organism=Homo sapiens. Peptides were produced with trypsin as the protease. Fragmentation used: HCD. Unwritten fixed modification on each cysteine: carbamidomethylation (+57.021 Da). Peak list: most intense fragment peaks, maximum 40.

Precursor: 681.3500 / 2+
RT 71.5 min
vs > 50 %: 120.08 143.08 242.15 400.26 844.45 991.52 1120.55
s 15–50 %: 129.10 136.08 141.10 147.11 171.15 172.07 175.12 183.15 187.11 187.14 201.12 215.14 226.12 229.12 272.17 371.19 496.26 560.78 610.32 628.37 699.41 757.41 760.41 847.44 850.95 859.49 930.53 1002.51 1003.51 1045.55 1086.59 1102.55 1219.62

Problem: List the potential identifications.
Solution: [+43.0058]-VVEFSELDKPR
Chance of being right: 99%

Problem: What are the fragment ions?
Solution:
175.12 y(1)
272.17 y(2)
400.26 y(3)
628.37 y(5)
757.41 y(6)
844.45 y(7)
991.52 y(8)
496.26 y(8)(2+)
1120.55 y(9)
560.78 y(9)(2+)
1219.62 y(10)
610.32 y(10)(2+)
143.08 b(1)
242.15 b(2)
371.19 b(3)
1102.55 y(9)-H2O
201.12 internal VE-CO
229.12 internal VE
120.08 imm F

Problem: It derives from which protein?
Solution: Nucleolar MIF4G domain-containing protein 1 (NOM1, Q5C9Z4), residues 767 to 777.

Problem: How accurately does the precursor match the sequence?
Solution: Calculated m/z: 681.3566; error: -9.7 ppm.

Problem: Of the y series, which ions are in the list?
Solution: y1, y2, y3, y5, y6, y7, y8, y9 and y10.